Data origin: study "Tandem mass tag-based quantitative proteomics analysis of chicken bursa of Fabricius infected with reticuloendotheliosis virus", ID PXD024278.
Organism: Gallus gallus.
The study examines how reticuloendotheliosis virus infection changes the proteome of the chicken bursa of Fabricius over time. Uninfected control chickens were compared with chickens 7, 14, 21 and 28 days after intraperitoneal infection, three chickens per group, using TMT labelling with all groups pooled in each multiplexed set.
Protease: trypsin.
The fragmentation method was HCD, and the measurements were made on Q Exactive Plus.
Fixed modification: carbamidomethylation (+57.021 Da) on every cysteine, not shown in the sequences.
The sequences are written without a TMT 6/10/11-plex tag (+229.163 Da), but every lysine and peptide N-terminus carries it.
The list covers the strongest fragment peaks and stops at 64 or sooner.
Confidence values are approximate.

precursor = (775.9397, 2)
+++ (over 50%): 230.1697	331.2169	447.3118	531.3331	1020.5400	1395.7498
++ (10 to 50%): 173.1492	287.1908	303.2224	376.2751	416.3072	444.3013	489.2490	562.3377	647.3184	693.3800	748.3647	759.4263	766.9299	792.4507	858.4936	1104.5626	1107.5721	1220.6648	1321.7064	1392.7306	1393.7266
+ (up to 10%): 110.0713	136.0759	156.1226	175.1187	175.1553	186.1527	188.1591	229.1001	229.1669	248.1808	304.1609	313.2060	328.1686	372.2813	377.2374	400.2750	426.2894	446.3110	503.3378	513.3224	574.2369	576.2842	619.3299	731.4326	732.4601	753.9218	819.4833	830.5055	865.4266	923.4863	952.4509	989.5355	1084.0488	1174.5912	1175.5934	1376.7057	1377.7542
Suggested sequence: TISPMVMDAK
ID confidence: 0.99
Not ruled out: none found
Precursor error: +2.2 ppm
Share of listed intensity explained: 70%
Bonds covered: 9 of 9
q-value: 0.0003
Protein: Vinculin (VCL, P12003)
Protein's organism: Gallus gallus
Neutral mass: 1549.865 Da
Order not shown by the fragments: none
Peak annotations: {"376.2751": "y1", "447.3118": "y2", "562.3377": "y3", "693.3800": "y4", "792.4507": "y5", "923.4863": "y6", "1020.5400": "y7", "1107.5721": "y8", "1220.6648": "y9", "331.2169": "b1", "444.3013": "b2", "531.3331": "b3", "759.4263": "b5", "858.4936": "b6", "989.5355": "b7", "1104.5626": "b8", "1175.5934": "b9", "426.2894": "b2-H2O", "513.3224": "b3-H2O", "303.2224": "a1", "416.3072": "a2", "503.3378": "a3", "731.4326": "a5", "766.9299": "precursor-H2O++", "229.1001": "internal-PM", "328.1686": "internal-PMV", "574.2369": "internal-PMVMD", "230.1697": "whole tag"}